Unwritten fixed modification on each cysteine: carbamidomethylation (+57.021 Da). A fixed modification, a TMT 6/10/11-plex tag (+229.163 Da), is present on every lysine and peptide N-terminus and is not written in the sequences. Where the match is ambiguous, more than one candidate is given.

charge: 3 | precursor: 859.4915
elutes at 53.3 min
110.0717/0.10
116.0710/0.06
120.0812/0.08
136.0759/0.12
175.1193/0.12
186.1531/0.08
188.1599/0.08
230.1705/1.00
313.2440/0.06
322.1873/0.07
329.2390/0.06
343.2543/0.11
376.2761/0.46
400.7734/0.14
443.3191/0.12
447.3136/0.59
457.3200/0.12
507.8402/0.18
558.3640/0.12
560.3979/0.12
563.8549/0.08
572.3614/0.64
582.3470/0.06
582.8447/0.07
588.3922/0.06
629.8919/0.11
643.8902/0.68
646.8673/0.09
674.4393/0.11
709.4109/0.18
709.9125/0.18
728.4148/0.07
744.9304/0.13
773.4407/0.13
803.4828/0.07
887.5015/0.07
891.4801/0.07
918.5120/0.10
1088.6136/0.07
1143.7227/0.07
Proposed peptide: VKNLTEE[+14.0157]MAGLDENIAK, fairly high, 90%
PTMs: methylation on E7; Calculated mass: 2575.4500 Da; Precursor mass error: +1.0 ppm; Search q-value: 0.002; Observed mass: 2575.453 Da; Order not shown by the fragments: K2-N3
Peak assignments: 230.1705: cleaved tag, 329.2390: b1+, 376.2761: y1+, 400.7734: b3++, 447.3136: y2+, 457.3200: b4++, 507.8402: b5++, 560.3979: y3+, 572.3614: b6++, 643.8902: b7++, 674.4393: y4+, 709.4109: b8++, 709.9125: b8++ M+1, 744.9304: b9++, 773.4407: b10++, 803.4828: y5+, 887.5015: b12++, 918.5120: y6+, 1088.6136: y8+, 1143.7227: b6+

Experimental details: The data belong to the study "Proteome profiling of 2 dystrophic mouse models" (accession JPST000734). The sample derives from Mus musculus. Recorded for this sample: strain: C57BL/6 background; material: tibialis anterior muscle; health: mixed: healthy and Duchenne muscular dystrophy models; time: 16 weeks of age; multiplexed genotypes: wild type, mdx, mdx52 (3 mice each); fraction: IEF fraction 67. Protein cleavage by trypsin. Note that the data were acquired on Q Exactive with HCD fragmentation.